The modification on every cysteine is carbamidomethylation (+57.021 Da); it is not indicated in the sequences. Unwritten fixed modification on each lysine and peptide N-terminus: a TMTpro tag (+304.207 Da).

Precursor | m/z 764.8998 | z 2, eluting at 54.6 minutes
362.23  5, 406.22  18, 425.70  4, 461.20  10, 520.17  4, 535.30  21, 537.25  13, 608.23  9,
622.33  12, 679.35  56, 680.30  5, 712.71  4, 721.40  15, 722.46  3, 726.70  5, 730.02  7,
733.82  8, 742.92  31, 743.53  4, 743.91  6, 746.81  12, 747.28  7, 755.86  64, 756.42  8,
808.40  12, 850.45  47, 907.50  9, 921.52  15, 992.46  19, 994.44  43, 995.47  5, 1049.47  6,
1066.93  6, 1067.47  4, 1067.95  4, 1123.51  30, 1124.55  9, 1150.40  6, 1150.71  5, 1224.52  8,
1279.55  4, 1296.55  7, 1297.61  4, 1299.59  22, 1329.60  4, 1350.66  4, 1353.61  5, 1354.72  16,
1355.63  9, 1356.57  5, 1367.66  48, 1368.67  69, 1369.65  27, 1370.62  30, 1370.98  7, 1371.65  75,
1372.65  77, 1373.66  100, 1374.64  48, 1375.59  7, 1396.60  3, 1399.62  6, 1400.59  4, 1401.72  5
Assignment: TESVEAAGTFGR
Estimated confidence: very high, 99%
Other candidates: none close
Modifications: only the fixed ones
Calculated monoisotopic mass: 1527.7854 Da
Matched intensity: 40%
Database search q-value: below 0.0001
Protein: Universal stress protein family (KY5_0123c, A0A291Q0F1)
Residues whose order the peaks leave open: none
Annotated peaks: 362.23 y3-17; 406.22 b1; 520.17 y5-17; 535.30 b2; 537.25 y5; 608.23 y6; 622.33 b3; 679.35 y7; 680.30 y7+i; 721.40 b4; 722.46 b4+i; 755.86 prec-18^2; 808.40 y8; 850.45 b5; 907.50 y9; 921.52 b6; 992.46 b7; 994.44 y10; 995.47 y10+i; 1049.47 b8; 1123.51 y11; 1124.55 y11+i; 1150.71 b9; 1279.55 b10-18; 1297.61 b10; 1354.72 b11; 1355.63 b11+i

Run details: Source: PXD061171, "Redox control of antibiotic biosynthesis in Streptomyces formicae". The material is from Streptomyces formicae. Sample conditions: material: whole-cell biomass; medium: SFM agar; time: 5 days growth. Peptides were produced with trypsin as the protease. Instrument: Orbitrap Eclipse (fragmentation by CID). Fragments were measured at unit resolution, so match them within 0.5 m/z.